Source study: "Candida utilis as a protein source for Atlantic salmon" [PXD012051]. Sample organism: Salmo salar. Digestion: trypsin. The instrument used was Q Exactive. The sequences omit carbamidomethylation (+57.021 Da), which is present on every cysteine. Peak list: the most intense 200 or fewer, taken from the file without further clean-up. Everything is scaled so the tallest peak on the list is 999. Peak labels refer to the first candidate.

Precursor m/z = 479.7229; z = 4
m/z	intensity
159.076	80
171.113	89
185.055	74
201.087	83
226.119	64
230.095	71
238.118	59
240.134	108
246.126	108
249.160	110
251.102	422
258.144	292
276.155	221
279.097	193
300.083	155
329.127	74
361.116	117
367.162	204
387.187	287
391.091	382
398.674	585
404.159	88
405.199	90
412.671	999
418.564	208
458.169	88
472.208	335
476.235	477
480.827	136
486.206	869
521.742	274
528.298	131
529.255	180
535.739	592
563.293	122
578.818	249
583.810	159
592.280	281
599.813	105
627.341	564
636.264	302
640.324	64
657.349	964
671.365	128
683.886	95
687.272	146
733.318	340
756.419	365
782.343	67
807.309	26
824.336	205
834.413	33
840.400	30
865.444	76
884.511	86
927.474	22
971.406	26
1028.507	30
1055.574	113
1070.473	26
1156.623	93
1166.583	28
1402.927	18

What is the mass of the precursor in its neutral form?
Mass (neutral) 1914.862 Da, computed as (m/z − 1.00728) × 4.

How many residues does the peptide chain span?
The peptide is 16 residues long.

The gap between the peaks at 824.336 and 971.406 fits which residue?
The spacing comes out at 147.070. That corresponds to phenylalanine (F), residue mass 147.068.

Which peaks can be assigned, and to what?
201.087 is int AE | 258.144 is y2-H2O | 276.155 is y2 | 329.127 is int PCA | 361.116 is int CAE | 367.162 is y6(2+) | 387.187 is y3-H2O | 404.159 is b3 | 405.199 is y3 | 412.671 is b7(2+) | 458.169 is int PCAE | 476.235 is y4 | 486.206 is b8(2+) | 535.739 is b9(2+) | 592.280 is b10(2+) | 636.264 is y5 | 687.272 is b6 | 733.318 is y6 | 807.309 is b7-NH3 | 824.336 is b7 | 971.406 is b8 | 1070.473 is b9

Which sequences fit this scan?
CKDEPGHFVLPCAEEK (near certain)

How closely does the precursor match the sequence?
We calculate m/z 479.7224, so the error is +1.1 ppm.

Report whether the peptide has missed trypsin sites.
1, C-terminal to K2.

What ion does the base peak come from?
m/z 412.671 is labelled b7(2+), which refers to the first 7 residues (CKDEPGH), charge 2+.